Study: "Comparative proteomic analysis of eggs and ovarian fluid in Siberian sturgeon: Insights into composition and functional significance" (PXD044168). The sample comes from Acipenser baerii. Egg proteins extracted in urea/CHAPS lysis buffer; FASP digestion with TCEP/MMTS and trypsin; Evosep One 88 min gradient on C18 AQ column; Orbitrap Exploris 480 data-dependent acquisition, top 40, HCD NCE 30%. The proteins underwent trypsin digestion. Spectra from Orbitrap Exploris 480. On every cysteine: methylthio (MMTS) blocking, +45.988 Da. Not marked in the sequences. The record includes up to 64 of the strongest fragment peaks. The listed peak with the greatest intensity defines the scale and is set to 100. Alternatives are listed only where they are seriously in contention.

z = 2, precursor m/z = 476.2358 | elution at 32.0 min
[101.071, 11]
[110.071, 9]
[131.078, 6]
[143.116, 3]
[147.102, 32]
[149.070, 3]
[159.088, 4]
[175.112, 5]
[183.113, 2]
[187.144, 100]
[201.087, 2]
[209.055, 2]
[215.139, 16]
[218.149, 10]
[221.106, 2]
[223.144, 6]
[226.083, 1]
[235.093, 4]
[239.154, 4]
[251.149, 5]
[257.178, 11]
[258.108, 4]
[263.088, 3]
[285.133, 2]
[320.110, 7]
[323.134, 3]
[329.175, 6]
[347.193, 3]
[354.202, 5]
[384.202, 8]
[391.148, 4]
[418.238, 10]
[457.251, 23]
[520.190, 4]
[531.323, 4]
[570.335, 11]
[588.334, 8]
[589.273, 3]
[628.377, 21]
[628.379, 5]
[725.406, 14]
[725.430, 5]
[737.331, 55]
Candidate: TICLGAEAK, probability 90%
Modified residues: only the fixed ones
Calculated mass: 950.4565 Da
Intensity explained: 49%
Bonds covered: 4 of 8
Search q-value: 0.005
Neutral mass: 950.457 Da
Order not fixed by the main ion series: T1-I2, L4-A6, A8-K9
Annotated peaks:
[101.071, 11] ?
[110.071, 9] ?
[131.078, 6] ?
[143.116, 3] ?
[147.102, 32] ?
[149.070, 3] ?
[159.088, 4] ?
[175.112, 5] ?
[183.113, 2] ?
[187.144, 100] a2
[201.087, 2] internal AE
[209.055, 2] ?
[215.139, 16] b2
[218.149, 10] y2
[221.106, 2] ?
[223.144, 6] ?
[226.083, 1] ?
[235.093, 4] internal IC-CO
[239.154, 4] ?
[251.149, 5] ?
[257.178, 11] ?
[258.108, 4] internal GAE
[263.088, 3] internal IC
[285.133, 2] ?
[320.110, 7] internal CLG
[323.134, 3] ?
[329.175, 6] ?
[347.193, 3] y3
[354.202, 5] ?
[384.202, 8] ?
[391.148, 4] internal CLGA
[418.238, 10] ?
[457.251, 23] ?
[520.190, 4] ?
[531.323, 4] ?
[570.335, 11] ?
[588.334, 8] y6
[589.273, 3] ?
[628.377, 21] ?
[628.379, 5] ?
[725.406, 14] ?
[725.430, 5] ?
[737.331, 55] y7